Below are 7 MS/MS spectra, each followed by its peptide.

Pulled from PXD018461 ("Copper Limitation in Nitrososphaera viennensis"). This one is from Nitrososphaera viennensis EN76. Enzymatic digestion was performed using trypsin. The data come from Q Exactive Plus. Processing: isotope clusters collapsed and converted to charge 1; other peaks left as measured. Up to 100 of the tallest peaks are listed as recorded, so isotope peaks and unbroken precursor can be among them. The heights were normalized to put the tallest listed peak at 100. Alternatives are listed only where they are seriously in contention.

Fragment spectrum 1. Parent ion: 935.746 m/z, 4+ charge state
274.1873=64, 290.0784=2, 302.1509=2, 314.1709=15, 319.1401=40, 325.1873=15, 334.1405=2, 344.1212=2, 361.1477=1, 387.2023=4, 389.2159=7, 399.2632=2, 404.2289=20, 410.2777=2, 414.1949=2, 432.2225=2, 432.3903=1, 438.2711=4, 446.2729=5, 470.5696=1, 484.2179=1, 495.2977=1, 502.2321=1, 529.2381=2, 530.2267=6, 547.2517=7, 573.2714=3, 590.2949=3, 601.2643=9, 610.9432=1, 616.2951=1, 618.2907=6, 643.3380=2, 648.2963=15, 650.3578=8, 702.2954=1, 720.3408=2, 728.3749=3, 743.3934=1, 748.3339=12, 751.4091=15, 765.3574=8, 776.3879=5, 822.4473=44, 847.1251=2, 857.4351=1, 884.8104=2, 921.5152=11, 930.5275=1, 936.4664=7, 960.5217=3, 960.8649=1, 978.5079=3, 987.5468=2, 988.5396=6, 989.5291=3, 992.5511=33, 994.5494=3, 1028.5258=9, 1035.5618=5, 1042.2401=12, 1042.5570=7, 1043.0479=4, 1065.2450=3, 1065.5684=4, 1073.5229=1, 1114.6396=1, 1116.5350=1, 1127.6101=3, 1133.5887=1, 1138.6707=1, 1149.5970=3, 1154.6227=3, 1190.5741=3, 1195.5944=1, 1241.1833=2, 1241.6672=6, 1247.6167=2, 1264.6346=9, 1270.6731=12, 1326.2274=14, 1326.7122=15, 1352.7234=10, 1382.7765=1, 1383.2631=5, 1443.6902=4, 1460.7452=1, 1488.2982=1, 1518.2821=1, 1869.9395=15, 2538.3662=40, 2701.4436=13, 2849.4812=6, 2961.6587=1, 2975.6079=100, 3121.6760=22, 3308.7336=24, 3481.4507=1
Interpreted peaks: 274.1873 is y(2) +VR, 389.2159 is y(3) +D, 648.2963 is y(6) +GSD, 776.3879 is y(7) +K, 988.5396 is y(9) +VI, 978.5079 is y(17)++, 1042.5570 is y(18)++ +K, 1127.6101 is y(20)++ +AV, 1241.1833 is y(23)++ +GGL, 1326.2274 is y(25)++ +LG, 1382.7765 is y(26)++ +L, 2975.6079 is y(28) +PN, 1488.2982 is y(28)++, 992.5511 is y(28)+++, 1065.2450 is y(30)+++ +AF, 3308.7336 is y(31) +D, 319.1401 is b(3) +FGN, 432.2225 is b(4) +I, 547.2517 is b(5) +D, 618.2907 is b(6) +A, 765.3574 is b(7) +F, 2538.3662 is b(24), 573.2714 is y(5)-H2O, 529.2381 is b(5)-H2O, 530.2267 is b(5)-NH3, 601.2643 is b(6)-NH3, 748.3339 is b(7)-NH3, 404.2289 is a(4), 590.2949 is a(6), 314.1709 is internal-VDV, 325.1873 is internal-PNL, 334.1405 is internal-DAF, 438.2711 is internal-PNLL
ID: FGNIDAFPNLLGGGLAVKEEREPLVDVIKGSDDVR (almost certain)
Monoisotopic mass: 3738.9581 Da
Matched intensity: 60%
Protein match: Heat shock protein Hsp20 (hsp20-4, A0A060HNB5)
Order taken from the database: F1-N3, P8-N9, L11-G12, G13-L15, A16-V17, E19-L24, V25-D26, V27-I28, G30-D32, V34-R35

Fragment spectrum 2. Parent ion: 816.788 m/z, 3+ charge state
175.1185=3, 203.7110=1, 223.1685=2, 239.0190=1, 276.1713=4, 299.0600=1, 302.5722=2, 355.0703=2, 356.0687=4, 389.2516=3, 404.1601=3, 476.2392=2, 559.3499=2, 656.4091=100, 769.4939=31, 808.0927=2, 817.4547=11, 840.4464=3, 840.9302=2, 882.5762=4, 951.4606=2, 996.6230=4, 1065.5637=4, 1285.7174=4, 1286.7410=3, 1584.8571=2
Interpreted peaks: 175.1185 is y(1) +R, 559.3499 is y(5), 656.4091 is y(6) +P, 769.4939 is y(7) +I, 882.5762 is y(8) +I, 996.6230 is y(9) +N, 1285.7174 is y(12) +TGM, 276.1713 is b(2) +FK, 389.2516 is b(3) +L, 951.4606 is b(7), 476.2392 is b(7)++, 840.4464 is b(14)++, 404.1601 is internal-TGMN
ID: FKLYDFHIVTGMNIIPTAVIR (almost certain)
Monoisotopic mass: 2447.3399 Da
Matched intensity: 81%
Protein match: 2-isopropylmalate synthase (leuA, A0A060HHN8)
Order taken from the database: F1-K2, Y4-H7, I8-V9, T10-M12, T17-I20

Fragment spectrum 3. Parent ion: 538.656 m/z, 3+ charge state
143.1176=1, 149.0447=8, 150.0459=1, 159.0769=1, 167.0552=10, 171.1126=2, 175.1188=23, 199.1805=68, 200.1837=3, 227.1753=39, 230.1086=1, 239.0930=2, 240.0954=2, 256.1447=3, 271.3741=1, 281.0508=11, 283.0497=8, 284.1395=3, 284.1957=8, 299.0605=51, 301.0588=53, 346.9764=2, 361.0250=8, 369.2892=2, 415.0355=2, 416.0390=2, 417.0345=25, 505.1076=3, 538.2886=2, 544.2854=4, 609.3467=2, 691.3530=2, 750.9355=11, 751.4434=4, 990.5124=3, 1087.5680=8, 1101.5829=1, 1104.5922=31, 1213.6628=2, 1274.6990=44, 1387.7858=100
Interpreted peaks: 175.1188 is y(1) +R, 1104.5922 is y(8), 609.3467 is y(9)++ +L, 1274.6990 is y(10) +G, 1387.7858 is y(11) +I, 750.9355 is y(12)++ +L, 227.1753 is b(2) +IL, 691.3530 is y(5)-NH3, 990.5124 is y(7)-NH3, 1087.5680 is y(8)-NH3, 544.2854 is y(8)-NH3++, 199.1805 is a(2), 143.1176 is internal-IG-CO, 171.1126 is internal-IG, 256.1447 is internal-PW-CO, 284.1395 is internal-PW, 284.1957 is internal-LIG, 200.1837 is a(2) iso1, 751.4434 is y(12)++ iso1
ID: ILIGLPWLTRFER (almost certain)
Monoisotopic mass: 1612.9453 Da
Matched intensity: 64%
Protein match: DNA-directed RNA polymerase subunit Rpo6 (rpoK, A0A060HNC6)
Order taken from the database: P6-E12

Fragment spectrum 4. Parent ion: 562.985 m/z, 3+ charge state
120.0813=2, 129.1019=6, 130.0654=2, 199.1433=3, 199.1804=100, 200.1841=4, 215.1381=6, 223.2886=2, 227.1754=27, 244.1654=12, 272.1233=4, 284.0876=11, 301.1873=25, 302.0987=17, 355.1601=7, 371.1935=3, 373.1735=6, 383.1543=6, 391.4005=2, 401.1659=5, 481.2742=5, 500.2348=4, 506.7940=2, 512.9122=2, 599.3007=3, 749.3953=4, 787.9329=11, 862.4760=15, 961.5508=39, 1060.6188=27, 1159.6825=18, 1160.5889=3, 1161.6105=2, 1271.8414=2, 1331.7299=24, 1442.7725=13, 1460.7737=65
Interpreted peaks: 244.1654 is y(2) +PK, 301.1873 is y(3) +G, 749.3953 is y(6) +RYE, 862.4760 is y(7) +I, 961.5508 is y(8) +V, 481.2742 is y(8)++, 1060.6188 is y(9) +V, 1159.6825 is y(10) +V, 1331.7299 is y(12) +GD, 1460.7737 is y(13) +E, 227.1754 is b(2) +II, 129.1019 is y(1)-H2O, 1442.7725 is y(13)-H2O, 199.1804 is a(2), 199.1433 is internal-VV, 272.1233 is internal-GDV, 284.0876 is internal-EGD-H2O, 302.0987 is internal-EGD, 371.1935 is internal-GDVV, 401.1659 is internal-EGDV, 200.1841 is a(2) iso1
ID: IIEGDVVVIRYEGPK (almost certain)
Monoisotopic mass: 1685.9352 Da
Matched intensity: 87%
Protein match: Dihydroxy-acid dehydratase (ilvD, A0A060HN71)
Order taken from the database: G4-D5, R10-E12, P14-K15

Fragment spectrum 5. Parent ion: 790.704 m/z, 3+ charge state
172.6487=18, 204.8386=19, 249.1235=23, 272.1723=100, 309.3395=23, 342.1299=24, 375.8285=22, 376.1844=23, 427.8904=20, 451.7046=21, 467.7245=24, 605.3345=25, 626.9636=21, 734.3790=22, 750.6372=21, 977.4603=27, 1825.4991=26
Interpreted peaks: 272.1723 is y(2) +PR, 605.3345 is y(5) +SFV, 734.3790 is y(6) +E, 977.4603 is y(8) +DQ, 376.1844 is b(3) +EFV, 249.1235 is a(2), 342.1299 is internal-DPE
ID: EFVIVMGEFDPEDQESFVPR (highly likely)
Monoisotopic mass: 2369.0886 Da
Matched intensity: 53%
Protein match: Copper-containing nitrite reductase (aniA, A0A060HSA2)
Order taken from the database: E1-V3, I4-E12, D13-Q14, S16-V18, P19-R20

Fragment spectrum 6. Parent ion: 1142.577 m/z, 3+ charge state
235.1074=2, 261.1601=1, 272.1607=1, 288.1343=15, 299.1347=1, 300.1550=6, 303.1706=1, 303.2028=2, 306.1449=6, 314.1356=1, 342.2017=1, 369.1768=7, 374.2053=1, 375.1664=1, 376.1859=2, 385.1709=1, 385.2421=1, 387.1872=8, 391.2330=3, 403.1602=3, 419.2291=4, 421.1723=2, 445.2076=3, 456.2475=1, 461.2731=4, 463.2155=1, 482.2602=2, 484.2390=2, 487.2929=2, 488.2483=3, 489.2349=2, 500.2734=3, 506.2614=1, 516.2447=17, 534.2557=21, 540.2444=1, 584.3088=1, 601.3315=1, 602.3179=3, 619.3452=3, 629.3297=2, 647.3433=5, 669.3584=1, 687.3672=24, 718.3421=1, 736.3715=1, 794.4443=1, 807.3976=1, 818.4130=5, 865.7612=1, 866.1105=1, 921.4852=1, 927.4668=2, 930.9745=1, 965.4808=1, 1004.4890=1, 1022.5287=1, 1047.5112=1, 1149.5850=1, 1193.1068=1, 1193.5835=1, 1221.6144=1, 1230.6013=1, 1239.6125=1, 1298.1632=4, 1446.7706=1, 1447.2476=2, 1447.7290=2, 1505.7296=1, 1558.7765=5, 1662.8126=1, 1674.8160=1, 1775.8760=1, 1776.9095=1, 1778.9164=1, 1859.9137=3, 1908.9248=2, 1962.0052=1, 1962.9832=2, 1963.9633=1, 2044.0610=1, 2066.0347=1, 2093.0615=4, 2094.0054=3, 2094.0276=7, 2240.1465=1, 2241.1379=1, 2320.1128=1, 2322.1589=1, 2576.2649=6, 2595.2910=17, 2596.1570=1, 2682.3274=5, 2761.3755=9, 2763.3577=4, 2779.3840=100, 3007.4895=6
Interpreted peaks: 303.2028 is y(3) +VGK, 461.2731 is y(5) +SA, 687.3672 is y(7) +PE, 818.4130 is y(8) +M, 1004.4890 is y(9) +W, 1558.7765 is y(14), 1859.9137 is y(17) +SVD, 1022.5287 is y(19)++ +AL, 2240.1465 is y(21) +PV, 2595.2910 is y(25), 1298.1632 is y(25)++, 2682.3274 is y(26) +S, 2779.3840 is y(27) +P, 3007.4895 is y(29) +DI, 235.1074 is b(2) +FS, 306.1449 is b(3) +A, 419.2291 is b(4) +I, 534.2557 is b(5) +D, 647.3433 is b(6) +I, 669.3584 is y(7)-H2O, 2761.3755 is y(27)-H2O, 288.1343 is b(3)-H2O, 516.2447 is b(5)-H2O, 629.3297 is b(6)-H2O, 391.2330 is a(4), 506.2614 is a(5), 619.3452 is a(6), 272.1607 is internal-SAI, 299.1347 is internal-SPN, 300.1550 is internal-AID, 314.1356 is internal-PES, 342.2017 is internal-IDI, 385.1709 is internal-PESA, 387.1872 is internal-SAID, 484.2390 is internal-PESAV, 540.2444 is internal-PSPNSG, 2241.1379 is y(21) iso1
ID: FSAIDIPSPNSGPVALSVDRNGNLWMPESAVGK (highly likely)
Monoisotopic mass: 3424.7085 Da
Matched intensity: 76%
Protein match: Copper resistance protein CopC/CopD (NVIE_014310, A0A060HR63)
Order taken from the database: F1-S2, P9-G12, P13-V14, A15-L16, S17-D19, R20-L24, P27-E28, S29-A30, V31-K33

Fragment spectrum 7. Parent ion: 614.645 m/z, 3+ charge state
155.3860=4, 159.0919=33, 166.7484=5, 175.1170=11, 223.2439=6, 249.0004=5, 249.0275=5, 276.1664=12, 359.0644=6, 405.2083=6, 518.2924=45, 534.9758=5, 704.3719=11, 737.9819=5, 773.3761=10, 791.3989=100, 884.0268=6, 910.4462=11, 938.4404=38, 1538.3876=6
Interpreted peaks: 175.1170 is y(1) +R, 276.1664 is y(2) +T, 405.2083 is y(3) +E, 518.2924 is y(4) +L, 704.3719 is y(5) +W, 791.3989 is y(6) +S, 938.4404 is b(8), 910.4462 is a(8), 159.0919 is immonium W
ID: TRMDLSSFLSWLETR (almost certain)
Monoisotopic mass: 1840.9142 Da
Matched intensity: 81%
Protein match: Uncharacterized protein (NVIE_017750, A0A060HHG0)
Order taken from the database: T1-F8